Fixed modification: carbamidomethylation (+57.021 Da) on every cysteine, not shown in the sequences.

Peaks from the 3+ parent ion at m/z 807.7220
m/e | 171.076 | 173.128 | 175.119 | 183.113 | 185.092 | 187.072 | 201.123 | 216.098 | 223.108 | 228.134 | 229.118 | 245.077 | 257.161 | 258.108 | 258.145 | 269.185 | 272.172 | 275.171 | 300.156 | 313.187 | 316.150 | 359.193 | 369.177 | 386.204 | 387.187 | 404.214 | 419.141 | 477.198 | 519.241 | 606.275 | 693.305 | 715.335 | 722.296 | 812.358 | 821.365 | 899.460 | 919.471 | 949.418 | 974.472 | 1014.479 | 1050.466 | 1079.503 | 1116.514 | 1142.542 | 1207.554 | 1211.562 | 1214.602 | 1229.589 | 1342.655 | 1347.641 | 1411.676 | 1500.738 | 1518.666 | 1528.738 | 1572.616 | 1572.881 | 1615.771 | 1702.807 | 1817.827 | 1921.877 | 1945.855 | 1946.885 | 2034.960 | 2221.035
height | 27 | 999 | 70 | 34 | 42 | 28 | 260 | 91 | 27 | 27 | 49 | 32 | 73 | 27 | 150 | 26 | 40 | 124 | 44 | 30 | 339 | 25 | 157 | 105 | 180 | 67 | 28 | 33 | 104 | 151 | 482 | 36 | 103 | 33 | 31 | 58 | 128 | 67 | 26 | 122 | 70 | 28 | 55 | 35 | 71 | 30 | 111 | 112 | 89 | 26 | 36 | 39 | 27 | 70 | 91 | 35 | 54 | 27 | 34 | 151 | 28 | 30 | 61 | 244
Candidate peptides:
1. SIDALNIDRTDQCLLSSDEQK, probability 99%
Precursor mass error: -2.0 ppm
Organism: Schistosoma mansoni
Observed mass: 2420.144 Da
Interpreted peaks:
ion	m/z
a_2	173.128
y_6	693.305
b_3	316.150
b_2	201.123
y_19	2221.035
b_4	387.187
b_4-H2O	369.177
y_5	606.275
y_16	1921.877
y_2-NH3	258.145
y_8	919.471
y_2	275.171
b_11	1214.602
y_3-H2O	386.204
y_4	519.241
b_12	1342.655
y_2-H2O	257.161
y_10	1207.554
y_3	404.214
y_17	2034.960
b_14	1615.771
int(ID)	229.118
int(IDA)	300.156
b_2-H2O	183.113
int(DE)	245.077
int(DA)	187.072
y_9	1079.503
int(SSDE)	419.141
int(EQ)	258.108
int(LN)	228.134
a_4	359.193

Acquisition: Taxon: Schistosoma mansoni. Sample details: material: esophageal fragment; time: adult, 45 days after mouse infection. The enzyme used for digestion was trypsin.